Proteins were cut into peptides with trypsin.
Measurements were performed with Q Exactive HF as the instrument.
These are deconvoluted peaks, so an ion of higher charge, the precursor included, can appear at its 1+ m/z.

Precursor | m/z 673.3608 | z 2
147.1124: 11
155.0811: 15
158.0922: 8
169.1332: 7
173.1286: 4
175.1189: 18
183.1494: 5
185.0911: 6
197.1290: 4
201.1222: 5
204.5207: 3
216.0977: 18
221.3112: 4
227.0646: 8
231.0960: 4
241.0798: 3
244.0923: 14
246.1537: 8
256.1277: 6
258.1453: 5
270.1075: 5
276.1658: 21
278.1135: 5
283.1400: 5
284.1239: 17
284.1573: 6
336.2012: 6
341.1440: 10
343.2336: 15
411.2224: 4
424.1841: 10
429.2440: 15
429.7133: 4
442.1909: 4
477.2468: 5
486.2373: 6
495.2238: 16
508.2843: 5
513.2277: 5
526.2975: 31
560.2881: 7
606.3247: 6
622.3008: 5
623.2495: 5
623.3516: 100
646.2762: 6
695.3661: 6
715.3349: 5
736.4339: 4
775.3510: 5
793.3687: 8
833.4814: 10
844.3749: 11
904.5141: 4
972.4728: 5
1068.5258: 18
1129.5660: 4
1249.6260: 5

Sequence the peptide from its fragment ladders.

Precursor m/z = 673.3608, charge = 2+, neutral mass = 1344.707 Da.

y ladder (C-terminus first), start = water + proton (19.018):
y1 147.1124: +128.0946 = K
y? 429.2440: +282.1316 = a gap, not read here
y? 526.2975: +97.0535 = P
y? 623.3516: +97.0541 = P
y? 736.4339: +113.0823 = L/I
y? 833.4814: +97.0475 = P
y? 904.5141: +71.0327 = A
Whole peptide (MH+) minus the last y ion: 441.20 = a gap, not read here

b-ion series, N-terminus onward, starting at 1.007 (a proton):
b2 155.0811: +154.0738 = maybe G + P; order not shown
b3 284.1239: +129.0428 = E
b4 341.1440: +57.0201 = G
b5 442.1909: +101.0469 = T
b6 513.2277: +71.0368 = A

Reading, N- to C-terminus: [154.0738]EGTAPLPP[282.1316]K (unresolved stretches are given as masses). Each L may be isoleucine.

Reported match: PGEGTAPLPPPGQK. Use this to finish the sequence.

154.0738: PG, 154.074 by calculation
282.1316: PGQ, 282.133 by calculation
The whole peptide comes to 1344.704 Da, against 1344.707 measured.

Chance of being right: 99%
Fragment assignments: 147.11 is y1; 155.08 is b2; 244.09 is int GEG; 256.13 is a3; 258.15 is y2-NH3; 283.14 is int PGQ; 284.12 is b3; 341.14 is b4; 424.18 is b5-H2O; 429.24 is y4; 442.19 is b5; 477.25 is int PPPGQ; 495.22 is b6-H2O; 513.23 is b6; 526.30 is y5; 606.32 is y6-NH3; 623.35 is y6; 736.43 is y7; 833.48 is y8; 904.51 is y9